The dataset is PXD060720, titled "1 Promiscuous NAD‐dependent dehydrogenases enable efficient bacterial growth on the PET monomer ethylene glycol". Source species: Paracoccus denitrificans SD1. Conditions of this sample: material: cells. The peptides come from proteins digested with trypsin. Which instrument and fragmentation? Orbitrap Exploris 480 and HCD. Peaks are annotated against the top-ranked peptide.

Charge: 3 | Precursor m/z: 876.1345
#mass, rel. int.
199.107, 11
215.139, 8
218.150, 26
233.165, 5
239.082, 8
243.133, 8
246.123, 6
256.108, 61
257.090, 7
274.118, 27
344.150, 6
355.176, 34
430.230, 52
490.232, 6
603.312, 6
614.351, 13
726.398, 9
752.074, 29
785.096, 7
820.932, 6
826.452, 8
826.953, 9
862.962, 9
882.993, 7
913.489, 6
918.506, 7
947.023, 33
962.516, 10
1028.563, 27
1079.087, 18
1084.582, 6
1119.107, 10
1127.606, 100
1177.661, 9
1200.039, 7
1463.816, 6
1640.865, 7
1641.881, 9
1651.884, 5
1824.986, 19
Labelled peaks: 199.11 = int. PT | 218.15 = y2 | 246.12 = a2 | 256.11 = b2-H2O | 274.12 = b2 | 355.18 = b3-H2O | 430.23 = y4 | 490.23 = int. PTYGA | 603.31 = int. PTYGAI | 614.35 = y6 | 752.07 = y21+++ | 785.10 = y22+++ | 826.45 = y15++ | 826.95 = y15++ 13C | 882.99 = y16++ | 918.51 = y17++ | 947.02 = y18++ | 1028.56 = y19++ | 1079.09 = y20++ | 1119.11 = y21-NH3++ | 1127.61 = y21++ | 1651.88 = y15
Putative peptide: WSVPTYGAINETVRPIIDALPDAK (fairly high, 90%)
PTMs: none
Formula: C120H188N30O36
Precursor mass error: +0.5 ppm
Share of listed intensity explained: 78%
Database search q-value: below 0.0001
Protein's organism: Paracoccus denitrificans
Precursor neutral mass: 2625.382 Da
Residues whose order the peaks leave open: W1-S2, N10-D18, A19-L20, P21-D22, A23-K24